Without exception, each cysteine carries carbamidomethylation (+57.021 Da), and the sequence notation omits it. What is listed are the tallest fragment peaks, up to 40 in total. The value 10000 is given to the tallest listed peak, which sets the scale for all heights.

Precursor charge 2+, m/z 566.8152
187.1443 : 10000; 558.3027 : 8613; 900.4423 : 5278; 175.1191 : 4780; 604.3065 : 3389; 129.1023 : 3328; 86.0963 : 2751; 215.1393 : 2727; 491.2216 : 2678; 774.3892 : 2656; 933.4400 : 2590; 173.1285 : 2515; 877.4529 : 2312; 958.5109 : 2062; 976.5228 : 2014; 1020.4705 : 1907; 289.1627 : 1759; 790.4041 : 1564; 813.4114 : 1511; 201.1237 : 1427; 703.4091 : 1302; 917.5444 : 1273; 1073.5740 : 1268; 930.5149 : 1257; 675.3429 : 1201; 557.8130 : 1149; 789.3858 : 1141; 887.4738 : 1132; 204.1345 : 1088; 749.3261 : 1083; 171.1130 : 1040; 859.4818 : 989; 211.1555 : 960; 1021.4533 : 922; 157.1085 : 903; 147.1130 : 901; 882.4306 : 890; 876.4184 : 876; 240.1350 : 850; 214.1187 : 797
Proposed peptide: RVYGPSNIAR [very strong]
Mods: none | Calculated monoisotopic mass: 1131.6149 Da | Precursor mass error: +0.8 ppm | Matched intensity: 35% | Bond coverage: 5 of 9 | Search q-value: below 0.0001 | Order not fixed by the main ion series: Y3-N7
Peak labels: 558.3027 is p-NH3²⁺ | 175.1191 is y_1 | 86.0963 is imm L/I | 774.3892 is b_7 | 877.4529 is y_8 | 958.5109 is b_9 | 976.5228 is y_9 | 930.5149 is a_9 | 557.8130 is p-H2O²⁺ | 887.4738 is b_8 | 859.4818 is a_8 | 157.1085 is y_1-H2O

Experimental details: The sample originates from Prevotella intermedia ATCC 25611 = DSM 20706. Recorded for this sample: strain: ATCC 25611. Proteins were cut into peptides with trypsin. The mass spectrometer was Orbitrap Fusion Lumos.